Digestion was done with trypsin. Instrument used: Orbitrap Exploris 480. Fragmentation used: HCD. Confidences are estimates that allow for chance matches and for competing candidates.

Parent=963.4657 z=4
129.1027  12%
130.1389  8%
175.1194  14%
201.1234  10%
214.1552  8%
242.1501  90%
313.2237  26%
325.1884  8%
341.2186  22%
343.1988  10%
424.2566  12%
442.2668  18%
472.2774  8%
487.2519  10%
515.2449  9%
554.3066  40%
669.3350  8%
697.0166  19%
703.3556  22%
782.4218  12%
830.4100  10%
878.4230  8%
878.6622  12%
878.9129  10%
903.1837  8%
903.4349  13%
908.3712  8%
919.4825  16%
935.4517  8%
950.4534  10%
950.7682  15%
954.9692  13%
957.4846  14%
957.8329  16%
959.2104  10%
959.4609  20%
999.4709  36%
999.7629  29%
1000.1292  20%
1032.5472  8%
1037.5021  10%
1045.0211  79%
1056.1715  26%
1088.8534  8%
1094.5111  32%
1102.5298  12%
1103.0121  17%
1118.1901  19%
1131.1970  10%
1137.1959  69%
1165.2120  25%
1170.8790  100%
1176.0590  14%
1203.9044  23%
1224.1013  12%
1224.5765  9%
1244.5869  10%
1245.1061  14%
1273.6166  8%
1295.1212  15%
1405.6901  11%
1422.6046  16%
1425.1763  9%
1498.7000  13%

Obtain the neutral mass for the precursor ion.
3849.834 Da. Working: subtract the proton mass 1.00728 from the m/z, then multiply by 4.

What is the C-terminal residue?
R, arginine.

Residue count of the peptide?
Length: 36 residues.

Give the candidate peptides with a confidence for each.
AGIVTGADGIFMETHFDPANAKSDGANMLHLDHLER
Posterior probability: 0.99
Other possibilities: -

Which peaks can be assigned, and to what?
175.1194,y1+
201.1234,internal VT
214.1552,a3+
242.1501,b3+
313.2237,a4+
341.2186,b4+
424.2566,b5-H2O+
442.2668,b5+
554.3066,y4+
669.3350,y5+
697.0166,y19+++
703.3556,y12++
782.4218,y6+
903.1837,y33++++
903.4349,y33++++ isotope
919.4825,y7+
950.4534,y25+++
959.2104,precursor-NH3++++
959.4609,precursor-NH3++++ isotope
999.4709,y26+++
1032.5472,y8+
1045.0211,y19++
1056.1715,y28+++
1094.5111,y29+++
1102.5298,y20++
1118.1901,y30+++
1137.1959,y31+++
1170.8790,y32+++
1176.0590,y21++
1203.9044,y33+++
1244.5869,y22++
1295.1212,y23++
1405.6901,y12+
1425.1763,y25++
1498.7000,y26++